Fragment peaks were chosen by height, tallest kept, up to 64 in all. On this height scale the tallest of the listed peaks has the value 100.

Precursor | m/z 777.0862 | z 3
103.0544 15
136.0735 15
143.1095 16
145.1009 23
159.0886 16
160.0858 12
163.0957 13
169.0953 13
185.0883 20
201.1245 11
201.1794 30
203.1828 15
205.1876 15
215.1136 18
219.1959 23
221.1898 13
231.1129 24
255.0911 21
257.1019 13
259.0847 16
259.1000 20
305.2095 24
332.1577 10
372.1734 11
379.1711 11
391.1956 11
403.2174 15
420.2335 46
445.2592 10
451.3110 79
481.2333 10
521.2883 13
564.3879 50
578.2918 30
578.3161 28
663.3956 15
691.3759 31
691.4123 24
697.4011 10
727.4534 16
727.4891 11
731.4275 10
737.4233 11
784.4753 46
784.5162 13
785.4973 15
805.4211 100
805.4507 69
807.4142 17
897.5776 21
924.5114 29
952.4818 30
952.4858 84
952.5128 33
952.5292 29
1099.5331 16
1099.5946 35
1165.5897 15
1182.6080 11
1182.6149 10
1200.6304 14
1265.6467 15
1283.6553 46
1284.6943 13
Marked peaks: y1 = 451.3110 | y2 = 564.3879 | y3 = 727.4534 | y4 = 784.4753 | y5 = 897.5776 | b1 = 420.2335 | b2 = 521.2883 | b3 = 578.3161 | b4 = 691.3759 | b5 = 805.4211 | b6 = 952.5128 | b8 = 1200.6304 | b8-H2O = 1182.6080 | b9-H2O = 1283.6553 | a4 = 663.3956 | imm. Y = 136.0735 | cleaved tag = 305.2095
Proposed peptides:
* (+304.21)-DTGLNFFTTMLGYIK(+304.21) - near certain
Molecular formula: C94[13C]14H169N23[15N]2O29S
Precursor error: -12.1 ppm
Neutral mass: 2328.237 Da
Order not fixed by the main ion series: F7-T8, T9-M10

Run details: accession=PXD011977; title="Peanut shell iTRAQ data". Sample species: Arachis hypogaea. Sample details: run type: fraction series; material: shell; extract: high-pH reversed-phase peptide fraction; itraq channels: mixed treatment conditions. Enzyme used for proteolysis: trypsin. For these measurements the instrument was TripleTOF 5600.